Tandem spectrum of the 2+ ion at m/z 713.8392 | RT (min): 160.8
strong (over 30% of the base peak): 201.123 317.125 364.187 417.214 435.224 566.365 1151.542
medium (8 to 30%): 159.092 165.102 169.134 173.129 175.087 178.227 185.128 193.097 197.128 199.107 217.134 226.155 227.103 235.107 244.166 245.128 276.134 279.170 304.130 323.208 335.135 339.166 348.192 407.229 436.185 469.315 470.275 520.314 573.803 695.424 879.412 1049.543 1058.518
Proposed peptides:
* FQDNC[Methylthio]LALLESK, probability 60%
Precursor neutral mass: 1425.664 Da
Identified fragments: 276.13 b2; 1151.54 y10

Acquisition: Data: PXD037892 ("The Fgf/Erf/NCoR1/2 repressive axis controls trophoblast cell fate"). The sample was taken from Mus musculus. Recorded for this sample: strain: TSGFP trophoblast stem cell line; material: trophoblast stem cells; genotype: Tbl1x-3xFlag overexpression; treatment: PD0325901; dose: 3 µM; extract: anti-FLAG co-immunoprecipitation of nuclear extract, on-bead digest; method: Orbitrap Fusion Lumos. The digesting enzyme was trypsin. Tandem mass spectra were obtained by HCD.